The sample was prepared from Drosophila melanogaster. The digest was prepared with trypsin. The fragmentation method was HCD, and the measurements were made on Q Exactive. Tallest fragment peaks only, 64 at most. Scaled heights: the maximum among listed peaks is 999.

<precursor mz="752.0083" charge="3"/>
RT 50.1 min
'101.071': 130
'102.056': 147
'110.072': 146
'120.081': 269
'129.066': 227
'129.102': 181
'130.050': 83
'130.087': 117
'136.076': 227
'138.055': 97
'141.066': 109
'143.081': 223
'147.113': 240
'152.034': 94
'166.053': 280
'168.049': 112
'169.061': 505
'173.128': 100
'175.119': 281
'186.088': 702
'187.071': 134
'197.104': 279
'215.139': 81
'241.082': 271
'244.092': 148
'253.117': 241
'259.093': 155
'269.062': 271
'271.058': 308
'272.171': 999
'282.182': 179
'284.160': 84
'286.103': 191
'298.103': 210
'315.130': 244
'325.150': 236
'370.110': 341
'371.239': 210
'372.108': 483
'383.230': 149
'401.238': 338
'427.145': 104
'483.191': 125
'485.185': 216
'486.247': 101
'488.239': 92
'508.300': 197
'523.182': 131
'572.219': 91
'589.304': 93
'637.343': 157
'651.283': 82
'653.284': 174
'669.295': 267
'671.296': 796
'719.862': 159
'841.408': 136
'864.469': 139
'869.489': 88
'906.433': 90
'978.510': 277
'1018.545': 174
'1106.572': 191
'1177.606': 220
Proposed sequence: GQEEEGGEGGFAQNLNEHVPR
Assignment confidence: high, 99%
Precursor mass error: -0.7 ppm | Bond coverage: 13 of 20 | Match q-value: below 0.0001 | Neutral mass: 2253.003 Da | Residues whose order the peaks leave open: G1-Q2, G6-E8, G9-F11, L15-N16
Ion assignments: immonium Q at 101.071; immonium E at 102.056; immonium H at 110.072; immonium F at 120.081; b2-NH3 at 169.061; y1 at 175.119; b2 at 186.088; internal EGG at 244.092; y2 at 272.171; b3-NH3 at 298.103; b3 at 315.130; y3 at 371.239; b4-NH3 at 427.145; y4 at 508.300; y10 2+ at 589.304; y5 at 637.343; y13 2+ at 719.862; y16 2+ at 841.408; y7 at 864.469; y8 at 978.510; y9 at 1106.572; y10 at 1177.606